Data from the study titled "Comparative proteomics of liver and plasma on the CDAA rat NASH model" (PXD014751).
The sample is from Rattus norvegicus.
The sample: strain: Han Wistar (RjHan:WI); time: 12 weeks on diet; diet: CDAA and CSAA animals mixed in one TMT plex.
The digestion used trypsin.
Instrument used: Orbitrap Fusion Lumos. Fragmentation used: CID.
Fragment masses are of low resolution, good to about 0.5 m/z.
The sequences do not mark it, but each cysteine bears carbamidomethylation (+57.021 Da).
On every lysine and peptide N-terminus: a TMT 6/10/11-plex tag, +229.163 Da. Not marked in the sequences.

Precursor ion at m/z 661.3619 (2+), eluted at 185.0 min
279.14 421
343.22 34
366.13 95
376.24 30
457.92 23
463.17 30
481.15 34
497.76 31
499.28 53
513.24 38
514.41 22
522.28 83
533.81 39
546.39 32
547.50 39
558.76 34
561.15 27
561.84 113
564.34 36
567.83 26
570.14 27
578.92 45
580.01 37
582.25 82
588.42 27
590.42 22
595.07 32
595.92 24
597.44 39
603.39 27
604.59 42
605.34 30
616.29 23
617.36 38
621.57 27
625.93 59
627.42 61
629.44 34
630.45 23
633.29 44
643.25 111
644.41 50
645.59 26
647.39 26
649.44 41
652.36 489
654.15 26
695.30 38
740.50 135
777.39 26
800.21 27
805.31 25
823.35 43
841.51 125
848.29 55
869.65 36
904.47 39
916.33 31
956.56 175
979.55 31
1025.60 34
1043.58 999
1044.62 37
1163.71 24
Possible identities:
* IGVQLTDSPY [0.99]
Mods: only the fixed ones | Molecular formula: C57[13C]4H97N12[15N]O19 | Calculated mass: 1320.7128 Da | Precursor mass error: -2.7 ppm | Backbone bonds with an ion: 7 of 9 | Precursor neutral mass: 1320.709 Da | Termini: one end was not made by the enzyme | Residues whose order the peaks leave open: G2-V3, P9-Y10
Fragment ions:
279.14 421 y2
343.22 34 b1
366.13 95 y3
376.24 30 n/a
457.92 23 n/a
463.17 30 y4-H2O
481.15 34 y4
497.76 31 n/a
499.28 53 b3
513.24 38 n/a
514.41 22 n/a
522.28 83 n/a
533.81 39 n/a
546.39 32 n/a
547.50 39 n/a
558.76 34 n/a
561.15 27 n/a
561.84 113 n/a
564.34 36 n/a
567.83 26 n/a
570.14 27 n/a
578.92 45 n/a
580.01 37 n/a
582.25 82 y5
588.42 27 n/a
590.42 22 n/a
595.07 32 n/a
595.92 24 n/a
597.44 39 n/a
603.39 27 n/a
604.59 42 n/a
605.34 30 n/a
616.29 23 n/a
617.36 38 n/a
621.57 27 n/a
625.93 59 n/a
627.42 61 b4
629.44 34 n/a
630.45 23 n/a
633.29 44 n/a
643.25 111 n/a
644.41 50 n/a
645.59 26 n/a
647.39 26 n/a
649.44 41 n/a
652.36 489 p-H2O^2
654.15 26 n/a
695.30 38 y6
740.50 135 b5
777.39 26 n/a
800.21 27 n/a
805.31 25 y7-H2O
823.35 43 y7
841.51 125 b6
848.29 55 n/a
869.65 36 n/a
904.47 39 y8-H2O
916.33 31 n/a
956.56 175 b7
979.55 31 y9
1025.60 34 b8-H2O
1043.58 999 b8
1044.62 37 b8 isotope
1163.71 24 n/a